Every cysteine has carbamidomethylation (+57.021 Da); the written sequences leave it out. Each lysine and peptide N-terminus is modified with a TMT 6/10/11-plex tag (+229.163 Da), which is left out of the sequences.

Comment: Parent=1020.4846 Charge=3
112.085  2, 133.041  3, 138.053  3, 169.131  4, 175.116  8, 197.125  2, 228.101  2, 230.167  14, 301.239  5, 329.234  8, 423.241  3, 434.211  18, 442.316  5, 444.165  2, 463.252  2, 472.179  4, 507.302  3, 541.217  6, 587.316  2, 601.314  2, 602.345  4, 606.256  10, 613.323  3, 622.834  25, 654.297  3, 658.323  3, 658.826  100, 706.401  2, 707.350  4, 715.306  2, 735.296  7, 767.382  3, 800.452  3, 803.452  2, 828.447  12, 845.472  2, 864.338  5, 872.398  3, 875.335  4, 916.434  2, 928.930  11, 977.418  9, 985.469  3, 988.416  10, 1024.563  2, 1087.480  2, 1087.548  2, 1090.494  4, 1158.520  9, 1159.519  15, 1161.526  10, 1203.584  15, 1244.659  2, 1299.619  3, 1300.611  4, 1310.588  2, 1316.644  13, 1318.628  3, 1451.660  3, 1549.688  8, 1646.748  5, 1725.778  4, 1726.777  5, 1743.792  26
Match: VLCSRPVCDPPGSSDLILEEGDCVR
Match confidence: high
Elemental formula: C124[13C]4H212N35[15N]O44S3 | Monoisotopic mass: 3058.4725 Da | Share of listed intensity explained: 74% | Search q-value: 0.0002 | Protein match: Carbohydrate sulfotransferase 1 (Chst1, Q9EQC0) | Species: Mus musculus | Measured neutral mass: 3058.432 Da | Residues whose order the peaks leave open: S4-R5, P6-C8, G12-D15, G21-D22, C23-V24
Fragment assignments: {"175.116": "y1", "434.211": "y3", "606.256": "y5", "735.296": "y6", "864.338": "y7", "977.418": "y8", "1090.494": "y9", "1203.584": "y10", "1549.688": "y14", "1646.748": "y15", "1743.792": "y16", "872.398": "y16²⁺", "329.234": "b1", "442.316": "b2", "602.345": "b3", "845.472": "b5", "423.241": "b5²⁺", "601.314": "b8²⁺", "1316.644": "b9", "658.826": "b9²⁺", "707.350": "b10²⁺", "928.930": "b15²⁺", "985.469": "b16²⁺", "1300.611": "y11-H2O", "1725.778": "y16-H2O", "1726.777": "y16-NH3", "828.447": "b5-NH3", "463.252": "b6-NH3²⁺", "1024.563": "b7-NH3", "1299.619": "b9-NH3", "301.239": "a1", "169.131": "int PV-CO", "197.125": "int PV", "444.165": "int PGSSD", "472.179": "int PVCD", "541.217": "int PPGSSD", "112.085": "immonium R-NH3", "133.041": "immonium C(cam)", "230.167": "intact tag"}

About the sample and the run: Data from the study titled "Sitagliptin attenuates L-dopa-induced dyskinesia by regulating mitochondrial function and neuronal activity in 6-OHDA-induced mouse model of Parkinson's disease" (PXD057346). The sample under study is from Mus musculus. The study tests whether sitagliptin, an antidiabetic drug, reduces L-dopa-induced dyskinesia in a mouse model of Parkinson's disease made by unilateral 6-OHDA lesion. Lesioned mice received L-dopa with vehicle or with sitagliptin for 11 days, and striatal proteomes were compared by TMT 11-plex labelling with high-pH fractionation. Recorded for this sample: run type: fraction series; material: striatum; mixed conditions: vehicle + L-dopa and sitagliptin + L-dopa; fraction: fraction 09. Protein cleavage by trypsin. Instrument: Orbitrap Exploris 240, HCD.